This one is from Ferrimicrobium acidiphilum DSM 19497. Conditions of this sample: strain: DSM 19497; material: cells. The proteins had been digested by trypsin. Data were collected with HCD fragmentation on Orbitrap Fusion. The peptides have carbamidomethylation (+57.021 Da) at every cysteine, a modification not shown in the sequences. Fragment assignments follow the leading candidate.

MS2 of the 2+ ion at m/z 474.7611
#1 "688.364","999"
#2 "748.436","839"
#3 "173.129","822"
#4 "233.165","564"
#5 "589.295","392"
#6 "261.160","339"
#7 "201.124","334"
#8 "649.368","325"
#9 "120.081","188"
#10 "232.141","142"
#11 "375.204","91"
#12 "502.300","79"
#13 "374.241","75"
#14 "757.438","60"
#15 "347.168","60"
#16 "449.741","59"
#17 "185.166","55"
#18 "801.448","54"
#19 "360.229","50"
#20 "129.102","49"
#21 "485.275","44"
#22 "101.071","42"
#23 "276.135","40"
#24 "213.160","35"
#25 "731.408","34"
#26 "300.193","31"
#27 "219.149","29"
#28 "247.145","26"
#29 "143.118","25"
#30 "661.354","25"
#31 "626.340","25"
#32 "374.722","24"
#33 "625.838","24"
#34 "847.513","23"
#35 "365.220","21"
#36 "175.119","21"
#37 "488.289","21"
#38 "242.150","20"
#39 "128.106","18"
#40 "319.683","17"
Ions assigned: 175.119 = y1 +R, 232.141 = y2 +G, 347.168 = y3 +D, 589.295 = y5 +LE, 688.364 = y6 +V, 801.448 = y7 +I, 261.160 = b2 +FI, 360.229 = b3 +V, 233.165 = a2, 185.166 = internal IV-CO, 213.160 = internal IV, 120.081 = imm F
Proposed peptide: FIVLEDGR
Confidence: 99%
Also possible: none found
Chemical formula: C43H69N11O13
Theoretical neutral mass: 947.5076 Da
Intensity explained: 47%
Backbone bonds with an ion: 6 of 7
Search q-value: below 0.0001
From protein: NADH:ubiquinone reductase (non-electrogenic) (FEAC_06080, A0A0D8FW41)
Residues: 106-113
Protein's organism: Ferrimicrobium acidiphilum
Precursor neutral mass: 947.508 Da